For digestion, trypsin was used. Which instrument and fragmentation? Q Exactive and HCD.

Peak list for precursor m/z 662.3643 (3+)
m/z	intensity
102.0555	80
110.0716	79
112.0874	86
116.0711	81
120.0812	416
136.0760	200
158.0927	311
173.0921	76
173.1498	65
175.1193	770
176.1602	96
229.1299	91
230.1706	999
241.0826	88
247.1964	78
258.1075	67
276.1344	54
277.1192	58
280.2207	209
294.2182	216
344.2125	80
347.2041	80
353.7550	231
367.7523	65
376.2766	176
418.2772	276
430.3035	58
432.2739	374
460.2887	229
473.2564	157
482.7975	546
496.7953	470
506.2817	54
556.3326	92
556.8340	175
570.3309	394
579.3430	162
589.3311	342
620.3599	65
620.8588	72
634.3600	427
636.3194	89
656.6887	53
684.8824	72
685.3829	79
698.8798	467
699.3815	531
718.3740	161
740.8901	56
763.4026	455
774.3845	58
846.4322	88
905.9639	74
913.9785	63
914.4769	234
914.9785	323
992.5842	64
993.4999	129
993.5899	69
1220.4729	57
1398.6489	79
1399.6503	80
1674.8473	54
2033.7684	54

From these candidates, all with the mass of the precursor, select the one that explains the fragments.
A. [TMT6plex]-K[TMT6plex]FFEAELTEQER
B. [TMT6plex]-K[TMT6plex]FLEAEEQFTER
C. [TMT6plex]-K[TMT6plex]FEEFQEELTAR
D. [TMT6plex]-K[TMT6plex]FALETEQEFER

[TMT6plex]-K[TMT6plex]FEEFQEELTAR, choice C.

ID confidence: confident
Annotation:
ion	m/z
intact tag	230.1706
y(1)	175.1193
b(7)(2+) M+1	699.3815
b(4)(2+)	496.7953
b(7)(2+)	698.8798
b(8)(2+)	763.4026
b(6)(2+)	634.3600
immonium F	120.0812
b(5)(2+)	570.3309
b(3)(2+)	432.2739
y(5)	589.3311
y(1)-NH3	158.0927
y(4)	460.2887
b(1)(2+)	294.2182
y(6)	718.3740
y(8)	993.4999
y(2)-NH3	229.1299
y(7)	846.4322
immonium R-NH3	112.0874
y(3)	347.2041
y(11) M+1	1399.6503
immonium E	102.0555
y(11)	1398.6489
int TA	173.0921
b(4) M+1	993.5899
int QE	258.1075
b(2)(2+)	367.7523
b(4)	992.5842
int FE	277.1192
int FQ	276.1344
parent-NH3(3+)	656.6887